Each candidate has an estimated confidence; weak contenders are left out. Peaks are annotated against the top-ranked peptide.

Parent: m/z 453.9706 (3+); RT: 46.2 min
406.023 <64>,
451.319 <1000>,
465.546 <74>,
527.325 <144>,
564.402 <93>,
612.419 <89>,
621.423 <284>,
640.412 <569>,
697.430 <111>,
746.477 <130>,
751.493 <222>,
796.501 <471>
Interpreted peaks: [(451.319, "y1"), (527.325, "b5"), (564.402, "y2"), (612.419, "a6"), (621.423, "y3"), (640.412, "b6"), (796.501, "b8")]
Proposed peptide: ASRVLLVGLK(tmtpro) (99%)
Calculated mass: 1358.8934 Da | Mass error: -2.5 ppm | Explained intensity: 82% | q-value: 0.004 | Protein's organism: Homo sapiens | Precursor neutral mass: 1358.890 Da | Residues whose order the peaks leave open: A1-L5

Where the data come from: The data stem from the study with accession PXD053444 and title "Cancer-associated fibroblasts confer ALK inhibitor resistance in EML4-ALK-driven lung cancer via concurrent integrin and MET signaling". Sampled organism(s): Homo sapiens. Sample details: run type: fraction series; extract: whole proteome (no phospho-enrichment); tmt channels: vehicle (DMSO) or ALK inhibitor (AL1), monoculture or coculture with fibroblasts, 4 replicates each; fraction: 22. Peptides were generated by digestion with trypsin. The mass spectrometer was Q Exactive.